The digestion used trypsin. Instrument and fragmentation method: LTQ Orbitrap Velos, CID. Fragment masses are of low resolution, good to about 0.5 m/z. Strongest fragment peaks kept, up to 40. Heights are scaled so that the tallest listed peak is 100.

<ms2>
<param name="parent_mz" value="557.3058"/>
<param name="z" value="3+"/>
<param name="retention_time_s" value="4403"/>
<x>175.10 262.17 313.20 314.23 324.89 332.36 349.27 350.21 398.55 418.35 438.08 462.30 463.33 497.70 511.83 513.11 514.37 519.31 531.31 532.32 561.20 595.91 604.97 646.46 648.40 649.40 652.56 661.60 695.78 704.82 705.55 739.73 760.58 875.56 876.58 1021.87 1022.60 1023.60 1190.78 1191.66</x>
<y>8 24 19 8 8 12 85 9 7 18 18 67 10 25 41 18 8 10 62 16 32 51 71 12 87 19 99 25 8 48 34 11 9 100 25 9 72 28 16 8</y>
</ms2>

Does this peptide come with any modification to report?
Yes. The peptide carries the following: an iTRAQ 8-plex tag on the N-terminus.

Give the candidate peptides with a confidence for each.
[+304.2054]-LLDGGDFVSLSSR [99%]

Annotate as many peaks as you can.
y2: 262.17
y6²⁺: 324.89
y3: 349.27
y3 iso1: 350.21
y7²⁺: 398.55
b1: 418.35
y4: 462.30
y4 iso1: 463.33
b7²⁺: 511.83
y10²⁺: 513.11
b2-NH3: 514.37
b2 or y5-H2O: 531.31
b8²⁺: 561.20
b9-H2O²⁺: 595.91
b9²⁺: 604.97
b3: 646.46
y6: 648.40
y6 iso1: 649.40
b10-H2O²⁺: 652.56
b10²⁺: 661.60
b11-H2O²⁺: 695.78
b11²⁺: 704.82
b12-H2O²⁺: 739.73
b5: 760.58
b6: 875.56
b6 iso1: 876.58
b7: 1022.60
b7 iso1: 1023.60